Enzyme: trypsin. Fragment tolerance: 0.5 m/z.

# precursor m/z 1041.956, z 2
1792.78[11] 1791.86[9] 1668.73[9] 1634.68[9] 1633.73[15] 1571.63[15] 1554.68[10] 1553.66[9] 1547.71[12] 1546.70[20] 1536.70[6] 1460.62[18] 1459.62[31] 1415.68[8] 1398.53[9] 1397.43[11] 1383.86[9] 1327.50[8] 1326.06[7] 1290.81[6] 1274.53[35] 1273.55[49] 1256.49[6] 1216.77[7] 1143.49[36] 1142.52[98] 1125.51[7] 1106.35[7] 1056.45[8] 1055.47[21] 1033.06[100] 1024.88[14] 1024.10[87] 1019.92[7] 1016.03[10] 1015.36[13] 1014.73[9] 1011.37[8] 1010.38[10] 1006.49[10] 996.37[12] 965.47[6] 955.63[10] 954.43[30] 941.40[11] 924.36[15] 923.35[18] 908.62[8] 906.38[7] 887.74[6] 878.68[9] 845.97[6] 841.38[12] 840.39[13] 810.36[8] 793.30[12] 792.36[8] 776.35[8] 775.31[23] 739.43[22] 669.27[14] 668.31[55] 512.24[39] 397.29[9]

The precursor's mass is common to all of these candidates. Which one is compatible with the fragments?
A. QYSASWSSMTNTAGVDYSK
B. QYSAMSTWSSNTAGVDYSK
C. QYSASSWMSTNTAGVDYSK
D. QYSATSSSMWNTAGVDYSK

C = QYSASSWMSTNTAGVDYSK.

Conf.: 99%
Fragment matches: [(397.29, "y3"), (512.24, "y4"), (668.31, "y6"), (669.27, "y6 M+1"), (739.43, "y7"), (792.36, "b7-H2O"), (793.30, "b7-NH3"), (810.36, "b7"), (840.39, "y8"), (923.35, "b8-H2O"), (941.40, "b8"), (954.43, "y9"), (1010.38, "b9-H2O"), (1033.06, "precursor-H2O++"), (1055.47, "y10"), (1056.45, "y10 M+1"), (1125.51, "y11-NH3"), (1142.52, "y11"), (1143.49, "y11 M+1"), (1256.49, "y12-NH3"), (1273.55, "y12"), (1274.53, "y12 M+1"), (1327.50, "b12-NH3"), (1415.68, "b13"), (1459.62, "y13"), (1460.62, "y13 M+1"), (1546.70, "y14"), (1547.71, "y14 M+1"), (1553.66, "b15-H2O"), (1554.68, "b15-NH3"), (1571.63, "b15"), (1633.73, "y15"), (1634.68, "y15 M+1"), (1668.73, "b16-H2O"), (1791.86, "y17"), (1792.78, "y17 M+1")]